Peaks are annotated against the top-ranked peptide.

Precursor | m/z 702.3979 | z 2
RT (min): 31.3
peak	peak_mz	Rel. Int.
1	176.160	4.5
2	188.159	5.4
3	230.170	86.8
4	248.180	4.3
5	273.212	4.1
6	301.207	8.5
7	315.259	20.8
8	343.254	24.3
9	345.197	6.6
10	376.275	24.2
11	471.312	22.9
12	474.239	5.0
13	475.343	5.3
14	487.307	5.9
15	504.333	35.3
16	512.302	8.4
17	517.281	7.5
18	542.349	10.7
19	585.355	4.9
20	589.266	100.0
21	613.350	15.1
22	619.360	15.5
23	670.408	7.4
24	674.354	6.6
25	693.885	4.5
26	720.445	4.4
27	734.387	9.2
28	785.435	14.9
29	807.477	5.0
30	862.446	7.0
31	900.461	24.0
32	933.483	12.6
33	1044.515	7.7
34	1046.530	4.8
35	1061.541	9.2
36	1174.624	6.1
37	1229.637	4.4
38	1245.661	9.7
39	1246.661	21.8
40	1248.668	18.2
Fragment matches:
ion	m/z
y1	376.275
y2	504.333
y3	619.360
y4	734.387
y5	862.446
y6	933.483
y7	1061.541
b1	343.254
b2	471.312
b3	542.349
b4	670.408
b5	785.435
b6	900.461
y2-17	487.307
y7-17	1044.515
a1	315.259
parent-17^2+	693.885
whole tag	230.170
Putative peptide: (tmt)-IQAQDDQK(tmt) - 99%
Formula: C54[13C]8H104N14[15N]2O20 | Precursor error: -0.7 ppm | Cleavages seen: 7 of 7 | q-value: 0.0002 | Neutral mass: 1402.781 Da

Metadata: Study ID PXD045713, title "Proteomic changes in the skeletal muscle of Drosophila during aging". The sample was prepared from Drosophila melanogaster. Sample details: run type: fraction series; strain: w1118; material: thorax (skeletal muscle), male; mixed conditions: age 1 week and 8 weeks; fraction: 10. Peptides were produced with trypsin as the protease. Instrument and fragmentation method: Orbitrap Fusion, HCD.